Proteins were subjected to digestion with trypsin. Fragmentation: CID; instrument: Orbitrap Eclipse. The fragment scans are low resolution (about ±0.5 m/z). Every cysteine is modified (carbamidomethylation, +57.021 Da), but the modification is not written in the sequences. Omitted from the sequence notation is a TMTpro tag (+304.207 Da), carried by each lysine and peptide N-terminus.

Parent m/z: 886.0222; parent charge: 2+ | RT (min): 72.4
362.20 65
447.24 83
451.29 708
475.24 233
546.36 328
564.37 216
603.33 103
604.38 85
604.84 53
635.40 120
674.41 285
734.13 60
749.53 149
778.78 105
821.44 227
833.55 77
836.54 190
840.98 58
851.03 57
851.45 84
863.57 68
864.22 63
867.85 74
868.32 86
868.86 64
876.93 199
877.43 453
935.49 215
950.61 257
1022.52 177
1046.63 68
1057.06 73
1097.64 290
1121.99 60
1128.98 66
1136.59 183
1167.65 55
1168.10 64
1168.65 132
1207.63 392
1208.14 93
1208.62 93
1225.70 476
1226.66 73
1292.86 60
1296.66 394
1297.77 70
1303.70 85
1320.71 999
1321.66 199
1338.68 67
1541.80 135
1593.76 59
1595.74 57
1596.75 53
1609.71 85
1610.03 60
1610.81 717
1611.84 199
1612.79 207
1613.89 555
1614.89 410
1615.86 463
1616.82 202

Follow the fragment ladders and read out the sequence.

With a charge of 2+, the precursor at m/z 886.0222 amounts to 1770.030 Da as a neutral molecule.

Start at 19.018 (water plus a proton) and follow the y series from the C-terminus:
y1 451.29: +432.27 = K(+304.21)
y2 564.37: +113.08 = L/I
y3 635.40: +71.03 = A
y4 749.53: +114.13 = N
y5 836.54: +87.01 = S
y6 950.61: +114.07 = N
y7 1097.64: +147.03 = F
y8 1168.65: +71.01 = A
y9 1225.70: +57.05 = G
y10 1296.66: +70.96 = A
End of the y ladder to MH+: 474.38 = possibly A + V, or G + L/I, after taking off the terminal +304.21

b ladder, read from the N-terminal end, beginning with a proton (1.007):
b1 362.20: +361.19 = G with the terminal +304.21
b2 475.24: +113.04 = L/I
b3 546.36: +71.12 = A
b4 603.33: +56.97 = G
b5 674.41: +71.08 = A
b6 821.44: +147.03 = F
b7 935.49: +114.05 = N
b8 1022.52: +87.03 = S
b9 1136.59: +114.07 = N
b10 1207.63: +71.04 = A
b11 1320.71: +113.08 = L/I
Last b ion to MH+ minus water: 432.32 = K(+304.21)

Match = GLAGAFNSNAIK, mass (calc.) = 1770.029 Da. Caveat: nothing in these steps tells L from I.

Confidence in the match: 99%
Annotated peaks: 362.20 (b1+), 447.24 (a2+), 451.29 (y1+), 475.24 (b2+), 546.36 (b3+), 564.37 (y2+), 603.33 (b4+), 635.40 (y3+), 674.41 (b5+), 749.53 (y4+), 821.44 (b6+), 836.54 (y5+), 877.43 (precursor-H2O++), 935.49 (b7+), 950.61 (y6+), 1022.52 (b8+), 1097.64 (y7+), 1136.59 (b9+), 1168.65 (y8+), 1207.63 (b10+), 1225.70 (y9+), 1226.66 (y9+ iso1), 1296.66 (y10+), 1297.77 (y10+ iso1), 1303.70 (b11-NH3+), 1320.71 (b11+), 1321.66 (b11+ iso1)